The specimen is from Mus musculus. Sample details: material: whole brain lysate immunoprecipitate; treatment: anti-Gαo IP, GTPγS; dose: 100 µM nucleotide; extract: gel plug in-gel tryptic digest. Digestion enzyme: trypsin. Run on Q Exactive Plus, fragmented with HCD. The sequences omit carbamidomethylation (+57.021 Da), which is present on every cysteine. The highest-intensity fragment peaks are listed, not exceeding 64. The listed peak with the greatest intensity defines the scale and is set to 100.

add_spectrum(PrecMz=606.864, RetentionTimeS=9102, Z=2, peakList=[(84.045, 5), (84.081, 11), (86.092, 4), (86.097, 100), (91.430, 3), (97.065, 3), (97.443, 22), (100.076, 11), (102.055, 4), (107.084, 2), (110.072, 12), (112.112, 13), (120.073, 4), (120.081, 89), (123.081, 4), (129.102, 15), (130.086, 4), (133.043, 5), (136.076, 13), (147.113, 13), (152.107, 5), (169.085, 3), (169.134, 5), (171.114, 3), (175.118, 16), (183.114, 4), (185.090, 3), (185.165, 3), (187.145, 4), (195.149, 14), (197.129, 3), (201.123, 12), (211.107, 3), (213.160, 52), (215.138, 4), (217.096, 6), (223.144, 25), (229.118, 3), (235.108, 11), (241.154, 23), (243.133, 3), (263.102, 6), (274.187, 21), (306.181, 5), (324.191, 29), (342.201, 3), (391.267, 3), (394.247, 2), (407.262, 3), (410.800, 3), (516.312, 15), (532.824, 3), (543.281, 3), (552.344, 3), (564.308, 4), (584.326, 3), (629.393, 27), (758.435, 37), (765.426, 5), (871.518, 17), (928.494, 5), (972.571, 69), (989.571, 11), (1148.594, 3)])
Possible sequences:
* (+26)-LTTLELLEVR 0.80
Measured neutral mass: 1211.713 Da
Assigned peaks: 84.05 [imm(E-H2O)], 86.10 [imm(L/I)], 102.06 [imm(E)], 112.11 [a1], 175.12 [y1], 187.15 [internal TL-CO], 197.13 [internal TL-H2O], 201.12 [internal EV-CO], 211.11 [internal EV-H2O], 213.16 [a2], 215.14 [internal TL], 223.14 [b2-H2O], 229.12 [internal EV], 241.15 [b2], 243.13 [internal LE], 274.19 [y2], 324.19 [b3-H2O], 342.20 [b3], 516.31 [y4], 584.33 [b5], 629.39 [y5], 758.44 [y6], 871.52 [y7], 972.57 [y8]